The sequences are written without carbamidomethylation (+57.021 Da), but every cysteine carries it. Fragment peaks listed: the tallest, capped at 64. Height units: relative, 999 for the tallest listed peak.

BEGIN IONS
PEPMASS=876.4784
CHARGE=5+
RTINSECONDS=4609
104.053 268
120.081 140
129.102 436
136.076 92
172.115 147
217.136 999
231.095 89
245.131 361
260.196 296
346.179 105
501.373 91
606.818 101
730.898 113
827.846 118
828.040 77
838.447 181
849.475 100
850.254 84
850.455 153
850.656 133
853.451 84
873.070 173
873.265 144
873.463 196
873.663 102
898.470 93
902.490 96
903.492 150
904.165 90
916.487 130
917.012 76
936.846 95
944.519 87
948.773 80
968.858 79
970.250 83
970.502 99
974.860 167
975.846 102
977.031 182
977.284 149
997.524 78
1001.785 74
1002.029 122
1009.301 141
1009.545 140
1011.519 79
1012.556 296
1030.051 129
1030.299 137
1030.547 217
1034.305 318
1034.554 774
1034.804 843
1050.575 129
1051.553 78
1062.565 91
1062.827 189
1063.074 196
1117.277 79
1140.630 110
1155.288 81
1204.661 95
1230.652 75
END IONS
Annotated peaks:
y2 260.196
y4 501.373
y8 1050.575
y14 2+ 838.447
y15 2+ 902.490
y19 2+ 1140.630
y20 2+ 1204.661
y22 3+ 903.492
y24 3+ 974.860
y25 3+ 1012.556
y28 3+ 1117.277
b2 245.131
b3 346.179
b8 916.487
b11 1230.652
b8-H2O 898.470
b11-H2O 2+ 606.818
a2 217.136
parent-NH3 5+ 873.070
Imm-M 104.053
Imm-F 120.081
Imm-Y 136.076
parent-NH3 5+ 13C 873.265
parent-NH3 5+ 13C2 873.463
parent-NH3 5+ 13C3 873.663
Possible peptides:
1. MLTELEKALNSIIDVYHKYSLIKGNFHAVYRDDLKKL, probability 0.90
Modified residues: none; Monoisotopic mass: 4377.3559 Da; Share of listed intensity explained: 42%; Protein: Protein S100-A8 (S100A8, P05109); Species: Homo sapiens

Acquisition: The sample was obtained from Homo sapiens. The sample: material: ejaculated spermatozoa. Dissociation method: HCD.